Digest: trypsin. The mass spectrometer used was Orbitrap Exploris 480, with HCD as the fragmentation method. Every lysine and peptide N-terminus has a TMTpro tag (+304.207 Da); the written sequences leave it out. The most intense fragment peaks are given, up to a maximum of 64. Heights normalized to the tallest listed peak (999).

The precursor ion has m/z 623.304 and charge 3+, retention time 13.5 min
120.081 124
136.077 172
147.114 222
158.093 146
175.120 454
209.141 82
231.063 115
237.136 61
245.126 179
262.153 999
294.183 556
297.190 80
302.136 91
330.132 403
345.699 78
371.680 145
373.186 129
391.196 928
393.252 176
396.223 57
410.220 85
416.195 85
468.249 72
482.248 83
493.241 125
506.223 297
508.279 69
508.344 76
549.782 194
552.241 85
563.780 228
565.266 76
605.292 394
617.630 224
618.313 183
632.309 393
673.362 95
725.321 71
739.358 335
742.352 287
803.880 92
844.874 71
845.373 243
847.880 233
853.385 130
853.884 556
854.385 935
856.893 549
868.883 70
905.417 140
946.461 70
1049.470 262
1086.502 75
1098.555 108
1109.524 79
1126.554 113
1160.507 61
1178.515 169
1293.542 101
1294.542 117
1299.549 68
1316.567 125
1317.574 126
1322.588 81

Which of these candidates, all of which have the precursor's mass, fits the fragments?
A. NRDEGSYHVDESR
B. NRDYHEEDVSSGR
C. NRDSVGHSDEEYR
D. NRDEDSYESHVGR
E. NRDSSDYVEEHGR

The peptide is NRDEGSYHVDESR (A).

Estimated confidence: high
Fragment matches:
| m/z | ion |
|---|---|
| 136.077 | imm(Y) |
| 158.093 | y1-NH3 |
| 175.120 | y1 |
| 209.141 | internal-HV-CO |
| 237.136 | internal-HV |
| 245.126 | y2-NH3 |
| 262.153 | y2 |
| 345.699 | b3^2+ |
| 371.680 | y6^2+ |
| 373.186 | y3-H2O |
| 391.196 | y3 |
| 410.220 | b4^2+ |
| 482.248 | b6^2+ |
| 506.223 | y4 |
| 563.780 | b7^2+ |
| 605.292 | y5 |
| 617.630 | prec-NH3^3+ |
| 632.309 | b8^2+ |
| 673.362 | b3-NH3 |
| 725.321 | y12^2+ |
| 739.358 | b10^2+ |
| 742.352 | y6 |
| 803.880 | b11^2+ |
| 905.417 | y7 |
| 946.461 | b6-NH3 |
| 1049.470 | y9 |
| 1098.555 | a7 |
| 1109.524 | b7-NH3 |
| 1126.554 | b7 |
| 1160.507 | y10-H2O |
| 1178.515 | y10 |
| 1293.542 | y11 |
| 1294.542 | y11 isotope |